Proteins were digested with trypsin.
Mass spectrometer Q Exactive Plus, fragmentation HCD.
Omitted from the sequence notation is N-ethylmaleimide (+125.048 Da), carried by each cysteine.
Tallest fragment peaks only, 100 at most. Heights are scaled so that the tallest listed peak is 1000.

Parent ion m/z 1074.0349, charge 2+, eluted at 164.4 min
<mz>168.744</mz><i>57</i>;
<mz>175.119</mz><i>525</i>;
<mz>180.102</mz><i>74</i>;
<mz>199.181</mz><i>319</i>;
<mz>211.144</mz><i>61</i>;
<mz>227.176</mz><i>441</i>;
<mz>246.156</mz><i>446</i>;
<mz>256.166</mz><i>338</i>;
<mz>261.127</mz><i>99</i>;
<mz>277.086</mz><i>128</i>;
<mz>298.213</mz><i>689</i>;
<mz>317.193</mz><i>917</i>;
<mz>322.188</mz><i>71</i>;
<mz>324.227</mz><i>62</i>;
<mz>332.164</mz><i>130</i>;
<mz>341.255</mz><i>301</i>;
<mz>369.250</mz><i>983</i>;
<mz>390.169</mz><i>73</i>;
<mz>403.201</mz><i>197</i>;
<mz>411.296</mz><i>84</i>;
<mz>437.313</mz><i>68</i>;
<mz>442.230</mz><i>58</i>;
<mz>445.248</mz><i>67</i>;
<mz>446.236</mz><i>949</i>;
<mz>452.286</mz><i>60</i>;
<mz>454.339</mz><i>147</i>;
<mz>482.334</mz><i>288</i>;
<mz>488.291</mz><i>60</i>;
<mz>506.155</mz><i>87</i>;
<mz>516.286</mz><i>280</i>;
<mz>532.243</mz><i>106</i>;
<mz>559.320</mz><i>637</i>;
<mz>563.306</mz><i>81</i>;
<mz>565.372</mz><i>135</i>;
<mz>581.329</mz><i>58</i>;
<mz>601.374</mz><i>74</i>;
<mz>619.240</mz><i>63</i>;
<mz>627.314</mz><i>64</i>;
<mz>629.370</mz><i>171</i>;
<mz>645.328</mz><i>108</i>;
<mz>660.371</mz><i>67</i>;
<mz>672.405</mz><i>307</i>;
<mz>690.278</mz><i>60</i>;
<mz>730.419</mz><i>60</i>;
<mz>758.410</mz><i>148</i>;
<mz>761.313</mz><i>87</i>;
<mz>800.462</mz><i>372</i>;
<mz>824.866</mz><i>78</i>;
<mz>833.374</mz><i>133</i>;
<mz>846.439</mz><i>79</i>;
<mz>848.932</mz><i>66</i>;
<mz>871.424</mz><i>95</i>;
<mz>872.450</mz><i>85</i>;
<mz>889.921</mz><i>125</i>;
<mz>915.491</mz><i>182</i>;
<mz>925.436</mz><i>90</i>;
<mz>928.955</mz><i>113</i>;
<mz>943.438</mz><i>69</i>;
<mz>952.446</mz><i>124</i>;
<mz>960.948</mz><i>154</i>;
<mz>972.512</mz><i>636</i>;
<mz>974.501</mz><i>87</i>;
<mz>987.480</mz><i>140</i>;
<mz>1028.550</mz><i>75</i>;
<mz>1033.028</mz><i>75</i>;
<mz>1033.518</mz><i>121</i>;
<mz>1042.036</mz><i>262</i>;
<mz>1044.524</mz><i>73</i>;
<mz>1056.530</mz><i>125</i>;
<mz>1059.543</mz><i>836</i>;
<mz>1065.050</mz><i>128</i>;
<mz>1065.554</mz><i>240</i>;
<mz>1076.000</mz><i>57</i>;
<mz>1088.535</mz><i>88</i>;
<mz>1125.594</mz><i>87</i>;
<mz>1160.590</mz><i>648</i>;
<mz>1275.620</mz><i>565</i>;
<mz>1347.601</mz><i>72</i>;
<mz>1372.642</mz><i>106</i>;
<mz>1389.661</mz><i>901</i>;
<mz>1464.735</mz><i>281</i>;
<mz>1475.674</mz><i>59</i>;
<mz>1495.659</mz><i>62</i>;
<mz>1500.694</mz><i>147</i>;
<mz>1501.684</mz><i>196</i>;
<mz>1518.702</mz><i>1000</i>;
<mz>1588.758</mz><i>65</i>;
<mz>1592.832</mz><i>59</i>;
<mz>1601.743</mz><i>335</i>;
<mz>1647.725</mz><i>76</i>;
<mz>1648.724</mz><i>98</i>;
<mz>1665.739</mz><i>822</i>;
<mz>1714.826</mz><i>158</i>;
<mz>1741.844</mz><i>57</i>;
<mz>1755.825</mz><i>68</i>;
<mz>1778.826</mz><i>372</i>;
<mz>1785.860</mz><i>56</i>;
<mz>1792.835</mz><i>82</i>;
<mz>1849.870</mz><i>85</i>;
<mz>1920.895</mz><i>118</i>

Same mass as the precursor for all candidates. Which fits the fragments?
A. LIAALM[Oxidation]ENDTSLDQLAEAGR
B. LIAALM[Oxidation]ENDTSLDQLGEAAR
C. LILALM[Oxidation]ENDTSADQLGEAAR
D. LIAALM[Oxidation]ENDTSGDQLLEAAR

Option: D; peptide: LIAALM[Oxidation]ENDTSGDQLLEAAR. The counts of b and y ions that match are 24 for A, 27 for B, 10 for C and 34 for D.

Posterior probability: 0.99
Matched peaks: 1518.702 y14 | 369.250 b4 | 446.236 y4 | 317.193 y3 | 1389.661 y13 | 1059.543 y10 | 1665.739 y15 | 298.213 b3 | 1160.590 y11 | 559.320 y5 | 972.512 y9 | 1275.620 y12 | 175.119 y1 | 246.156 y2 | 227.176 b2 | 1778.826 y16 | 800.462 y7 | 256.166 internal IAA | 1601.743 y15-CH4SO | 199.181 a2 | 672.405 y6 | 341.255 a4 | 482.334 b5 | 1042.036 precursor-CH4SO²⁺ | 403.201 internal AALM[Oxidation] | 1501.684 y14-NH3 | 915.491 y8 | 629.370 b6 | 1714.826 y16-CH4SO | 960.948 y18²⁺ | 758.410 b7 | 1500.694 y14-H2O | 454.339 a5 | 987.480 b9 | 565.372 b6-CH4SO | 833.374 y15²⁺ | 332.164 internal ALM[Oxidation] | 277.086 internal M[Oxidation]E | 889.921 y16²⁺ | 952.446 y18-NH3²⁺ | 1920.895 y18 | 928.955 y18-CH4SO²⁺ | 1372.642 y13-NH3 | 261.127 internal LM[Oxidation] | 1648.724 y15-NH3 | 925.436 y17²⁺ | 1088.535 b10 | 506.155 internal M[Oxidation]END | 1849.870 y17 | 872.450 b8 | 824.866 y15-NH3²⁺ | 1647.725 y15-H2O | 601.374 a6 | 390.169 internal LM[Oxidation]E | 1347.601 b13 | 1588.758 b15 | 730.419 a7 | 1475.674 b14 | 1785.860 y17-CH4SO